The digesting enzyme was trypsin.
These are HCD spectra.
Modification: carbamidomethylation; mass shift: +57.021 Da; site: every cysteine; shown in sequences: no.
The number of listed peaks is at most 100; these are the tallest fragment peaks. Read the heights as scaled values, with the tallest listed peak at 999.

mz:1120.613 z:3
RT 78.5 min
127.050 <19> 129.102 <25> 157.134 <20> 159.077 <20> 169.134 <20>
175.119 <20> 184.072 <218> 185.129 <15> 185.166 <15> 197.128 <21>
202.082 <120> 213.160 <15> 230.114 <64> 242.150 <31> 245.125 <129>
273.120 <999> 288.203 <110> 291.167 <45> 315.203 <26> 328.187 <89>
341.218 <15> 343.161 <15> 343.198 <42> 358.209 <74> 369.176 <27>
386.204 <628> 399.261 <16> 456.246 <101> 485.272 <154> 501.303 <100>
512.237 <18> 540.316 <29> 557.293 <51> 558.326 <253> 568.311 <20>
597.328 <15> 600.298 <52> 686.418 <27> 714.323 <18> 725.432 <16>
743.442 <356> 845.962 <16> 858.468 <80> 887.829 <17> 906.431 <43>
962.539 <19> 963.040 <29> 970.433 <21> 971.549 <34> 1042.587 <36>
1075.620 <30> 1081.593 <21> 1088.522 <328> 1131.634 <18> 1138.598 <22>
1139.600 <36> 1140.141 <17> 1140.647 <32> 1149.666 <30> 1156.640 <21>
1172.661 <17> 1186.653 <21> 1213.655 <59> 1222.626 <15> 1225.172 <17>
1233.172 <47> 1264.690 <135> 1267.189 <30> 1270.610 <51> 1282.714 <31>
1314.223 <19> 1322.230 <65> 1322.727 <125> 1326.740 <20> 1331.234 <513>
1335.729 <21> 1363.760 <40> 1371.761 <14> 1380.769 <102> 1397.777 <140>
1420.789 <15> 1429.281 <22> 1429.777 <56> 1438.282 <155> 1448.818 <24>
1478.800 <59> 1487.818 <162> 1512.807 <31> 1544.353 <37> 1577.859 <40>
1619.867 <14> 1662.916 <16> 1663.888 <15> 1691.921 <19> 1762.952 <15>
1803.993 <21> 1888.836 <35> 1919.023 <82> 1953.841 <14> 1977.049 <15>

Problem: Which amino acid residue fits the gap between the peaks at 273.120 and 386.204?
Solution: The residue matching the gap of 113.084 is leucine or isoleucine (L/I), residue mass 113.084.

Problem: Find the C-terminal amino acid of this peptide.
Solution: K (lysine).

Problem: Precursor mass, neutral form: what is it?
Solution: The expression (m/z − 1.00728) × 3 evaluates to 3358.817 Da.

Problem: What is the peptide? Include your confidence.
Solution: (carb)-TGAIVDVPVGEELLGRVVDALGNAIDGKGPIGSK
Certainty: 99%

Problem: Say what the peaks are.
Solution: 129.102: y1-H2O; 157.134: internal AI-CO; 169.134: internal VP-CO; 184.072: b2-H2O; 185.129: internal AI; 185.166: internal IV-CO; 197.128: internal VP; 202.082: b2; 213.160: internal IV; 242.150: y5-H2O++; 245.125: a3; 273.120: b3; 291.167: y3; 328.187: internal IVD; 341.218: internal GAIV; 358.209: a4; 386.204: b4; 485.272: b5; 501.303: y5; 512.237: internal PVGEE; 540.316: y6-H2O; 558.326: y6; 600.298: b6; 686.418: y7; 725.432: y8-H2O; 743.442: y8; 858.468: y9; 962.539: y20++; 963.040: y20++ isotope; 971.549: y10; 1042.587: y11; 1075.620: y22++; 1131.634: y23-NH3++; 1139.600: y12-NH3; 1140.141: y23++; 1140.647: y23++ isotope; 1156.640: y12; 1213.655: y13; 1233.172: y25++; 1282.714: y26++; 1322.230: y27-H2O++; 1322.727: y27-NH3++; 1326.740: y14; 1331.234: y27++; 1371.761: y28-H2O++; 1380.769: y28++; 1397.777: y15; 1429.281: y29-H2O++; 1429.777: y29-NH3++; 1438.282: y29++; 1478.800: b30++; 1487.818: y30++; 1512.807: y16; 1544.353: y31++

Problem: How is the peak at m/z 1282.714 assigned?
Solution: Identity of m/z 1282.714: y26++ - the last 26 residues (VGEELLGRVVDALGNAIDGKGPIGSK), charge 2+.